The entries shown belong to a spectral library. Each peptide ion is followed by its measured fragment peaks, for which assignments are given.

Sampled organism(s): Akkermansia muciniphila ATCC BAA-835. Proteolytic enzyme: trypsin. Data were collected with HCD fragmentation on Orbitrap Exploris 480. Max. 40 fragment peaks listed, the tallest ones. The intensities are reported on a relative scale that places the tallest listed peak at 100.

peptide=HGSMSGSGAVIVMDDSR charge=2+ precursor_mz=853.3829
110.071 83 (immonium H), 129.102 6, 167.093 9 (a2), 175.119 8 (y1), 195.088 92 (b2), 234.098 6
262.151 87 (y2), 264.108 7 (b3-H2O), 282.120 35 (b3), 377.178 31 (y3), 385.166 11 (a4), 395.148 8 (b4-H2O)
413.160 23 (b4), 482.182 11 (b5-H2O), 492.203 10 (y4), 500.193 18 (b5), 557.213 9 (b6), 623.245 31 (y5)
644.243 11 (b7), 722.315 37 (y6), 772.299 19 (b9), 789.378 10, 835.392 51 (y7), 835.872 13
844.382 100 (parent-H2O^2), 871.374 30 (b10), 934.466 25 (y8), 984.457 24 (b11), 1005.514 11, 1062.526 31 (y10)
1083.527 18 (b12), 1149.561 19 (y11), 1206.580 46 (y12), 1293.609 57 (y13), 1329.593 11 (b14), 1424.655 24 (y14)
1444.626 27 (b15), 1493.677 10 (y15-H2O), 1511.685 52 (y15), 1568.707 52 (y16)
Probability: 99%

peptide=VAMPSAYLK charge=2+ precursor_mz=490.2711
104.053 52 (immonium M), 110.071 9, 120.081 8, 129.102 9 (y1-H2O), 143.118 28 (a2), 147.113 6 (y1)
155.081 8, 169.133 6, 171.113 45 (b2), 186.087 5, 243.109 11, 256.128 6 (int PSA)
269.124 9, 297.118 7, 314.145 6, 339.695 24 (y6^2), 374.248 5, 391.198 9
419.192 16 (int PSAY), 420.737 7, 423.261 9 (y3), 494.299 5 (y4), 504.281 6, 532.278 10 (int PSAYL)
537.787 7, 550.243 5, 567.290 5, 581.328 12 (y5), 595.301 7, 602.364 7
645.824 14, 660.369 5 (y6-H2O), 678.382 100 (y6), 703.410 14, 723.873 7, 809.423 28 (y7)
840.468 7, 880.460 22 (y8), 912.547 5, 927.502 6
Probability: 99%

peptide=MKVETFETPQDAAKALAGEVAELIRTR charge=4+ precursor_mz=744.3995
104.053 12 (immonium M), 110.072 8, 120.081 22 (immonium F), 129.102 100, 136.076 12, 159.092 7
201.124 10 (int VE-CO), 213.087 7, 221.129 9, 229.120 10 (int VE), 260.143 27 (b2), 359.212 17 (b3)
607.846 9 (y11^2), 664.387 9 (y12^2), 670.377 39 (y19^3), 699.907 24 (y13^2), 704.059 15 (y20^3), 711.642 9 (y26^4)
711.889 15 (y26^4 13C), 712.135 12 (y26^4 13C2), 740.151 9, 740.400 10, 763.955 10 (y14^2), 764.457 10 (y14^2 13C)
796.098 17 (y22^3), 799.470 10 (y15^2), 824.424 8, 829.789 17, 834.992 12 (y16^2), 866.798 9
872.795 16 (y24^3), 892.504 15 (y17^2), 900.146 7, 905.816 11 (y25^3), 906.155 28 (y25^3 13C), 1005.062 67 (y19^2)
1055.582 24 (y20^2), 1056.561 11, 1120.112 16 (y21^2), 1193.652 7
Probability: 99%

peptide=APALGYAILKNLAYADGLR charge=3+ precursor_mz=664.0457
101.071 14, 104.053 11, 110.072 32, 120.081 43, 129.102 100, 136.076 26 (immonium Y)
141.102 48 (a2), 157.134 11, 169.097 46 (b2), 173.129 10, 175.120 16 (y1), 199.180 17
201.124 13, 216.098 9, 240.134 37 (b3), 282.182 12 (int PAL), 292.129 23 (int GYA), 325.224 15
345.225 26 (y3), 405.213 20 (int ALGY), 531.286 21 (y5), 560.808 11 (y10^2), 573.302 15 (b6), 640.365 16 (y18^3)
644.349 11 (b7), 686.379 14, 694.351 50 (y6), 709.419 20 (y13^2), 765.387 57 (y7), 799.464 10
805.419 11, 819.453 48 (y15^2), 876.002 33 (y16^2), 878.474 27 (y8), 891.458 13, 911.517 32 (y17^2)
978.483 12, 992.519 51 (y9), 1120.613 31 (y10), 1233.695 24 (y11)
Probability: 99%